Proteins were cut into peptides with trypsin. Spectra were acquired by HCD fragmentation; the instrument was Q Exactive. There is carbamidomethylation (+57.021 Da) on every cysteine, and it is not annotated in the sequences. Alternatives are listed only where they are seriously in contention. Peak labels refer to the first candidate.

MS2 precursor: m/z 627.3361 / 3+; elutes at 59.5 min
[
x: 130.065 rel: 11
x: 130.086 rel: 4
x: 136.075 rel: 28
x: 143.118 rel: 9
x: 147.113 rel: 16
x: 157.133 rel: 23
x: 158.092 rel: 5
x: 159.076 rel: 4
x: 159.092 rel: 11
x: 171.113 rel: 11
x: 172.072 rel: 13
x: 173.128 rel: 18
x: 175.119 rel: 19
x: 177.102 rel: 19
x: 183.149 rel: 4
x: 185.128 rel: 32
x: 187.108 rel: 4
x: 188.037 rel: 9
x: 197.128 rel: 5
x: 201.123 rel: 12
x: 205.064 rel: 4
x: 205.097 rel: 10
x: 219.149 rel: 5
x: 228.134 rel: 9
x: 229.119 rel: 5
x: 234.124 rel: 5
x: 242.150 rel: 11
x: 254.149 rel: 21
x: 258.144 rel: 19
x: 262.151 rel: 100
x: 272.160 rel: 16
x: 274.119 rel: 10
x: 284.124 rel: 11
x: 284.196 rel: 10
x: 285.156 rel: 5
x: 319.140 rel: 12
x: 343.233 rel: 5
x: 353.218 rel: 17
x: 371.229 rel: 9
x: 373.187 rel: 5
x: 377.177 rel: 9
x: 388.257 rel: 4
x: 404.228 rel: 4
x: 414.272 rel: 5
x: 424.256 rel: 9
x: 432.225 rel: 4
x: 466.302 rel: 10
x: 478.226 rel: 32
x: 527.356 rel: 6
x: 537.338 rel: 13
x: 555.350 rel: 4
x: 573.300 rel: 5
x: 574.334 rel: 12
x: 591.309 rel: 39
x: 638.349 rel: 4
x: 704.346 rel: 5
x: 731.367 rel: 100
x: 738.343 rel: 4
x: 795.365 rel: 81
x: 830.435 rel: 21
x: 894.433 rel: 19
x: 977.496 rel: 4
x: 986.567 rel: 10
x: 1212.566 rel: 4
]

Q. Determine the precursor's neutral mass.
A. A neutral mass of 1878.986 Da follows from (m/z − 1.00728) × 3.

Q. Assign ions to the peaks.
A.
m/z 175.119: y1
m/z 262.151: y2
m/z 377.177: y3
m/z 478.226: y4
m/z 591.309: y5
m/z 738.343: y6
m/z 795.365: y7
m/z 894.433: y8
m/z 1212.566: y11
m/z 185.128: b2
m/z 272.160: b3
m/z 555.350: b6
m/z 986.567: b10
m/z 158.092: y1-17
m/z 573.300: y5-18
m/z 731.367: y7-64
m/z 830.435: y8-64
m/z 254.149: b3-18
m/z 424.256: b5-18
m/z 537.338: b6-18
m/z 157.133: a2
m/z 527.356: a6
m/z 143.118: int. LG-28
m/z 159.076: int. AS
m/z 171.113: int. LG
m/z 172.072: int. GN
m/z 173.128: int. SL-28
m/z 201.123: int. SL
m/z 205.064: int. GM(+15.99)
m/z 258.144: int. SLG
m/z 284.196: int. LGL
m/z 285.156: int. LGN
m/z 319.140: int. GNF
m/z 371.229: int. SLGL
m/z 432.225: int. LGNF

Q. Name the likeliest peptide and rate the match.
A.
#1 LASLGLLGNFVGM(+15.99)LTDSR 99%